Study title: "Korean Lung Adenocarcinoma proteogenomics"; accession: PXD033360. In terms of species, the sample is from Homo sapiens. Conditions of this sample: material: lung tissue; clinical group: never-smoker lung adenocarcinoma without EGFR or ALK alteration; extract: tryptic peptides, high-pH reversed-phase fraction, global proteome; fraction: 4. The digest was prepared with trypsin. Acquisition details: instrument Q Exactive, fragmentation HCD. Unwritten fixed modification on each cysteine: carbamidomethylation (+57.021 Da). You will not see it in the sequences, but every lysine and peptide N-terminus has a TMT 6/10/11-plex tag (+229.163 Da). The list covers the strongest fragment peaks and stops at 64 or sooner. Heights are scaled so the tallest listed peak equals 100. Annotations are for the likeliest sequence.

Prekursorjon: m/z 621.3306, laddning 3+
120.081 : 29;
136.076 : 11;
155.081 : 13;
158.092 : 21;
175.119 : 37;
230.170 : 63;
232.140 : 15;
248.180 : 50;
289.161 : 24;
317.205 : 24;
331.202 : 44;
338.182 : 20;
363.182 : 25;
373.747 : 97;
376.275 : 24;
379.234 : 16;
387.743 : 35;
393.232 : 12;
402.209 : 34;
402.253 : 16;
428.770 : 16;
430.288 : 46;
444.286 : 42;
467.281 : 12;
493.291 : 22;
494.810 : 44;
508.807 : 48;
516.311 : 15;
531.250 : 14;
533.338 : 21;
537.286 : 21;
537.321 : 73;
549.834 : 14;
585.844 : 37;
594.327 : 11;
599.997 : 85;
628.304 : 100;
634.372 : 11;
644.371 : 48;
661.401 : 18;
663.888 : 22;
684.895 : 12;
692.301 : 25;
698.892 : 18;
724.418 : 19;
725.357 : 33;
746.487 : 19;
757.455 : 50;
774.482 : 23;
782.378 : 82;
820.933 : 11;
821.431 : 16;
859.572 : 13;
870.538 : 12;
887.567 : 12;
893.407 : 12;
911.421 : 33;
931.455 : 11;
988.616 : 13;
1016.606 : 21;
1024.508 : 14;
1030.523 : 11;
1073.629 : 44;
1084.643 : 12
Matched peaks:
ion	m/z
y1	175.119
y2	232.140
y6	692.301
b2	533.338
b3	661.401
b3++	331.202
b4	774.482
b4++	387.743
b5	887.567
b5++	444.286
b6	1016.606
b6++	508.807
b7	1073.629
b7++	537.321
b8++	585.844
b9++	634.372
b10++	698.892
y1-NH3	158.092
y4-CH4SO	402.209
y5-CH4SO	531.250
y6-CH4SO	628.304
y7-CH4SO	725.357
y8-CH4SO	782.378
y9-CH4SO	911.421
y10-CH4SO	1024.508
b2-NH3	516.311
b3-NH3	644.371
b4-NH3	757.455
b4-NH3++	379.234
b5-NH3	870.538
a4	746.487
a5	859.572
a6	988.616
precursor-CH4SO+++	599.997
F immonium	120.081
intact tag	230.170
Top candidate: RFQLLEGPPESM[Oxidation]GR [0.99]
Monoisotopic mass: 1860.9719 Da
Mass error: -1.0 ppm
Explained intensity: 66%
Cleavages seen: 11 of 13
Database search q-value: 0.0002
Protein: Rab GDP dissociation inhibitor alpha (GDI1, P31150)
Protein positions: 55-68
Precursor neutral mass: 1860.970 Da
Order taken from the database: R1-F2, S11-M12